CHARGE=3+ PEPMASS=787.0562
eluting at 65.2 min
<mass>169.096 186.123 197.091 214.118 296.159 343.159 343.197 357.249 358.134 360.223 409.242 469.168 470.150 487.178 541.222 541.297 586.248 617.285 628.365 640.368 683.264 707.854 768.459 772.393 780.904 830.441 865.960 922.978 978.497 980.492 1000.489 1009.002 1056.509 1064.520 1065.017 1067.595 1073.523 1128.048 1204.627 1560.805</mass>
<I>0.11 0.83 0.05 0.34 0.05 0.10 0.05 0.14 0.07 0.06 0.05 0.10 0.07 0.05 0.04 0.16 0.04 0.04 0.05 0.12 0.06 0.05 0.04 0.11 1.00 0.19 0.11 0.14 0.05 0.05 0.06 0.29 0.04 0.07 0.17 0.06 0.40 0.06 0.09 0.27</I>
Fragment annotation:
- 186.12: a2
- 197.09: b2-NH3
- 214.12: b2
- 343.16: b3
- 357.25: y3
- 358.13: GDNA internal
- 683.26: b7-NH3
- 772.39: y13-NH3(2+)
- 780.90: y13(2+)
- 830.44: y14(2+)
- 865.96: y15(2+)
- 922.98: y16(2+)
- 980.49: y17(2+)
- 1000.49: y18-NH3(2+)
- 1009.00: y18(2+)
- 1064.52: y19-H2O(2+)
- 1065.02: y19-NH3(2+)
- 1067.60: y9
- 1073.52: y19(2+)
- 1560.81: y13
Sequence: NVEGDNAVPMQHNNRPTQPLK
ID confidence: 0.90
Molecular formula: C98H159N33O33S
Intensity explained: 77%
Bond coverage: 9 of 20
From protein: Carbonic anhydrase 1 (CA1, P00915)
Residues: 233-253
Measured neutral mass: 2358.147 Da
Order taken from the database: N1-V2, P9-H12, N13-Q18, P19-K21

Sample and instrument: The sample was prepared from Homo sapiens. The sample: strain: K562; treatment: none (nuclear proteome); extract: nuclear extract, FASP digest; method: label-free, UPS2 spike-in. Dissociation method: HCD.